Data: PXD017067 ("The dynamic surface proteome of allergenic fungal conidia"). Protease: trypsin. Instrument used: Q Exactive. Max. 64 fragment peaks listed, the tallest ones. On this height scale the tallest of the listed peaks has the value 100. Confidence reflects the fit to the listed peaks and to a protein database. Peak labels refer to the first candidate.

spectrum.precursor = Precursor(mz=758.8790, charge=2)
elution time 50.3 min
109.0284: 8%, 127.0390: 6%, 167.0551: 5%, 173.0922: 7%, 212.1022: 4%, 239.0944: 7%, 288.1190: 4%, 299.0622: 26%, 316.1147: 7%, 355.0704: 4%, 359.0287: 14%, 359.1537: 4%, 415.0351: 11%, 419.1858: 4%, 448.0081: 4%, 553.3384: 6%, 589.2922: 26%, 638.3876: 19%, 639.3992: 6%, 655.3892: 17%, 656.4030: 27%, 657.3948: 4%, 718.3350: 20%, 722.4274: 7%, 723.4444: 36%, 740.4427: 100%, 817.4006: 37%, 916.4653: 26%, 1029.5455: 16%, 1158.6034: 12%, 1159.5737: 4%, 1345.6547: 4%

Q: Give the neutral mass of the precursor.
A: 1515.743 Da, found by subtracting 1.00728 from the m/z and multiplying the difference by 2.

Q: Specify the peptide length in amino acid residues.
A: Its length is 14 residues.

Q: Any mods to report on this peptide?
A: No.

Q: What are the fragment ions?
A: y3 at 419.19; y5 at 589.29; y6 at 718.34; y7 at 817.40; y8 at 916.47; y9 at 1029.55; y10 at 1158.60; b2 at 173.09; b4 at 359.15; b3-18 at 212.10; TGE internal at 288.12; GEE internal at 316.11

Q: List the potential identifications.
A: ATGEELVVEGLRED (0.99)